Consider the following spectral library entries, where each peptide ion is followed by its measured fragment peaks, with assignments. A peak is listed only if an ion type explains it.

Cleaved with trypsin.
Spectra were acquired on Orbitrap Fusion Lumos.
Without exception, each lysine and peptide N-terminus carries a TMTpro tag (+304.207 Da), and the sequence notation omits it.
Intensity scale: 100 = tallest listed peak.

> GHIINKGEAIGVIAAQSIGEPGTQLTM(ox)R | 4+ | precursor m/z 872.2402
- 306.69 6.77 (b3^2)
- 423.20 5.40 (y3)
- 424.61 8.98 (b6^3)
- 460.23 27.66 (y8^2)
- 486.63 32.15 (b8^3)
- 499.29 10.04 (b2)
- 510.31 44.97 (b9^3)
- 548.00 28.15 (b10^3)
- 567.01 100.00 (b11^3)
- 600.03 69.14 (b12^3)
- 636.41 9.44 (b6^2)
- 637.73 27.10 (b13^3)
- 638.06 34.91 (b13^3 13C)
- 661.40 16.91 (b14^3)
- 661.74 35.25 (b14^3 13C)
- 729.44 16.94 (b8^2)
- 764.96 14.90 (b9^2)
- 765.46 16.93 (b9^2 13C)
- 821.50 21.47 (b10^2)
- 850.01 30.18 (b11^2)
- 855.47 46.48 (y8-CH4SO)
- 899.54 35.16 (b12^2)
- 900.04 50.73 (b12^2 13C)
- 919.46 41.24 (y8)
- 956.08 20.23 (b13^2)
- 991.60 15.36 (b14^2)
- 992.10 23.30 (b14^2 13C)
- 1027.12 12.02 (b15^2)
- 1041.53 25.81 (y10-CH4SO)
- 1105.53 25.81 (y10)
- 1125.66 5.08 (b17-H2O^2)
- 1154.61 5.80 (y11-CH4SO)
- 1241.65 6.95 (y12-CH4SO)
How sure: near certain

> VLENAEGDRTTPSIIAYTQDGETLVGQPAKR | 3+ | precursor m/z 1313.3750
- 175.12 23.99 (y1)
- 388.26 21.16 (y4^2)
- 404.28 52.85 (b1)
- 517.37 24.17 (b2)
- 646.41 20.79 (b3)
- 730.43 88.73 (y11^2)
- 760.46 19.34 (b4)
- 775.51 52.65 (y4)
- 894.48 23.61 (b14^2)
- 894.98 32.07 (b14^2 13C)
- 951.03 26.89 (b15^2)
- 960.60 49.91 (y6)
- 986.54 35.34 (b16^2)
- 1059.67 32.44 (y7)
- 1068.07 19.76 (b17^2)
- 1132.59 27.42 (b8)
- 1240.14 28.46 (b20^2)
- 1273.80 26.00 (y9)
- 1307.71 100.00 (parent-NH3^3)
- 1403.77 38.39 (y23^2)
- 1404.27 98.86 (y23^2 13C)
- 1459.86 94.99 (y11)
- 1574.89 19.14 (y12)
How sure: near certain

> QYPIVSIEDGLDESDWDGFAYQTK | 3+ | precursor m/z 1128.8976
- 159.09 9.38 (imm(W))
- 305.21 8.81 (tag ion)
- 433.27 45.30 (b1)
- 451.32 52.13 (y1)
- 552.36 75.94 (y2)
- 596.33 100.00 (b2)
- 662.41 17.71 (y3-H2O)
- 663.40 18.51 (y3-NH3)
- 680.42 55.22 (y3)
- 693.39 9.98 (b3)
- 778.47 21.13 (a4)
- 806.47 70.46 (b4)
- 843.49 41.28 (y4)
- 905.54 86.58 (b5)
- 914.52 42.01 (y5)
- 974.57 19.44 (b6-H2O)
- 992.57 27.54 (b6)
- 1061.59 10.22 (y6)
- 1105.65 19.51 (b7)
- 1118.62 24.06 (y7)
- 1233.65 13.05 (y8)
- 1234.69 22.39 (b8)
How sure: near certain